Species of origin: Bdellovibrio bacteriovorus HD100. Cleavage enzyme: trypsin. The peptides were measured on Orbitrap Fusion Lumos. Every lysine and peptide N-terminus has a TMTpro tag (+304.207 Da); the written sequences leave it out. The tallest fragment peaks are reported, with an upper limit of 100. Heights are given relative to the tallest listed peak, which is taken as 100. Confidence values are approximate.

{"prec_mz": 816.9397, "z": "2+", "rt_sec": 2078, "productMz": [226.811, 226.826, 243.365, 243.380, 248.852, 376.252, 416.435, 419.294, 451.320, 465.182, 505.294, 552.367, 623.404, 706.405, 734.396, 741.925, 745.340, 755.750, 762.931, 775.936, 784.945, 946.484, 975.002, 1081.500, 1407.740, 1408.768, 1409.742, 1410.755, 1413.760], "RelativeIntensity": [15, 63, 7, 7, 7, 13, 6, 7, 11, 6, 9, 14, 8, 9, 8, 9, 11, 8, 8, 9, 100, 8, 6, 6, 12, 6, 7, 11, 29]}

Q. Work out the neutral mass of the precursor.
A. Multiplying (m/z − 1.00728) by 2 gives a neutral mass of 1631.865 Da.

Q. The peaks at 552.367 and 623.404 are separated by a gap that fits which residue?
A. The separation is 71.037, consistent with alanine (A) at residue mass 71.037.

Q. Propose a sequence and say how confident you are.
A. AETQM[+15.9949]EATK
Match probability: 0.99
Lower-ranked matches: none in contention

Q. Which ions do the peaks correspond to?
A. b1 376.252; y1 451.320; b2 505.294; y2 552.367; y3 623.404; a4 706.405; b4 734.396; p-CH4SO 2+ 784.945; b6-CH4SO 946.484

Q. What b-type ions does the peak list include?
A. b1, b2 and b4.

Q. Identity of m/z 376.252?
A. Peak at m/z 376.252, assigned b1: the first residue (A), charge 1+.